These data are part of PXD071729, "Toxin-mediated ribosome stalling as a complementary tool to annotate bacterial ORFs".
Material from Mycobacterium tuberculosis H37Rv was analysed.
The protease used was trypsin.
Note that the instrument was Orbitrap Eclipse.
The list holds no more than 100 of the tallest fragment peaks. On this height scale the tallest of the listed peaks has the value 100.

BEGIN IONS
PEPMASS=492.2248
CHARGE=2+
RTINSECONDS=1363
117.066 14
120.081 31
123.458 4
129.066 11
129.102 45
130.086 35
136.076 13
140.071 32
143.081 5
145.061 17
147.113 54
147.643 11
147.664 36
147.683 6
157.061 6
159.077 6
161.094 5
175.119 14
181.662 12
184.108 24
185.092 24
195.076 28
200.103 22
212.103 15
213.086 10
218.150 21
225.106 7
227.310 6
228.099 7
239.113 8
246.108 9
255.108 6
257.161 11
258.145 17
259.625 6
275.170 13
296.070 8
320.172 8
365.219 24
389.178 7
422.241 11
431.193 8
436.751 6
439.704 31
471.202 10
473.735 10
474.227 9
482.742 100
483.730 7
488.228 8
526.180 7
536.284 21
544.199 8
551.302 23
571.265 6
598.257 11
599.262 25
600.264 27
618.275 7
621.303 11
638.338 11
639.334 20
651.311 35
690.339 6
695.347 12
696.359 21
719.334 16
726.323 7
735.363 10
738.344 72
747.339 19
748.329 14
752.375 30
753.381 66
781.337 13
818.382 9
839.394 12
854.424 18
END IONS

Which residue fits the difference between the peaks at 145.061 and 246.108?
The residue matching the gap of 101.047 is threonine (T), residue mass 101.048.

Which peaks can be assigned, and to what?
- y1+, 147.113
- y2+, 275.170
- y3+, 422.241
- y4+, 536.284
- y5+, 651.311
- y6+, 738.344
- y7+, 839.394
- b2+, 145.061
- b3+, 246.108
- y1-H2O+, 129.102
- y1-NH3+, 130.086
- y2-H2O+, 257.161
- y2-NH3+, 258.145
- y8-H2O++, 439.704
- b3-H2O+, 228.099
- b6-H2O+, 544.199
- a2+, 117.066
- imm(F), 120.081

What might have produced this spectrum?
SGTSDNFQK (99%)

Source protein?
Phosphate-binding protein PstS 2 (pstS2, P9WGT9), residues 191 to 199.

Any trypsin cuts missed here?
No, none.

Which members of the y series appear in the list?
y1, y2, y3, y4, y5, y6 and y7.

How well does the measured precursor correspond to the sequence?
Referenced to the computed m/z of 492.2251, the error is -0.6 ppm.